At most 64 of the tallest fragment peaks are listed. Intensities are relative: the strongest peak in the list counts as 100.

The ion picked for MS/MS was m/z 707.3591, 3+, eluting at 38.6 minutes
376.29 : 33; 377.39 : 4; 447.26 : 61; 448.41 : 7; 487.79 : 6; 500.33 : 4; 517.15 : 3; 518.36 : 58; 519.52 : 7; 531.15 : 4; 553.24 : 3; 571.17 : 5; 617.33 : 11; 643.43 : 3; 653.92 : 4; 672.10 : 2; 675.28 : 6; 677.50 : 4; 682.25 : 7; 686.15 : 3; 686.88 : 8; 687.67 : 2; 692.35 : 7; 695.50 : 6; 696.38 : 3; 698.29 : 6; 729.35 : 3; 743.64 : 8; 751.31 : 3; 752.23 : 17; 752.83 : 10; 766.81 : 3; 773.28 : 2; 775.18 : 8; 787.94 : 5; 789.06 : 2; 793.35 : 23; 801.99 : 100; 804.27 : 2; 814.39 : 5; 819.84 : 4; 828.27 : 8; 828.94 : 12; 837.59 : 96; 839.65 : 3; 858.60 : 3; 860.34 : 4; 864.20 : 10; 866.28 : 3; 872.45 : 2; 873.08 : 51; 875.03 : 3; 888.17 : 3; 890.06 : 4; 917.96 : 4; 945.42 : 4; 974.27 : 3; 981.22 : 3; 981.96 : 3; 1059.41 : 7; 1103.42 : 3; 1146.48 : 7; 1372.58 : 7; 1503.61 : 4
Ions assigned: y1 at 376.29, y2 at 447.26, y3 at 518.36, y4 at 617.33, y7^2 at 487.79, y10^2 at 653.92, y15^2 at 917.96, b8 at 814.39, b9 at 945.42, b10 at 1059.41, b11 at 1146.48, b13 at 1372.58, b13^2 at 686.88, b14 at 1503.61, b14^2 at 752.23, b15^2 at 801.99, b16^2 at 837.59, b17^2 at 873.08, y3-H2O at 500.33, b6-H2O at 553.24, b16-H2O^2 at 828.27, b17-H2O^2 at 864.20, b15-H2O^2 or b15-NH3^2 at 793.35, y1 iso1 at 377.39, y2 iso1 at 448.41, y3 iso1 at 519.52
Possible peptides:
- ATIDGLENMNSPEMVAAK(tmt) (secure, 99%)
Formula: C86[13C]4H151N22[15N]O31S2
Monoisotopic mass: 2119.0492 Da
Mass error: +2.9 ppm
Intensity explained: 77%
Bonds covered: 10 of 17
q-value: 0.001
Protein's organism: Escherichia coli

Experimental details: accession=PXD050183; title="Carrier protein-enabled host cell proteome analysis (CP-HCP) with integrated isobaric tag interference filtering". Species sampled: Escherichia coli. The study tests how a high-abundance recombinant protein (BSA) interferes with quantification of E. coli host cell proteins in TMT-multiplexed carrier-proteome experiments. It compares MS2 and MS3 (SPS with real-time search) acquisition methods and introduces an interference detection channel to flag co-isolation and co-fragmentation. The sample: strain: DH5-alpha; material: cell lysate digest; medium: LB broth. The sample was digested using trypsin. Instrument: Orbitrap Fusion, CID. Fragments were measured at unit resolution, so match them within 0.5 m/z.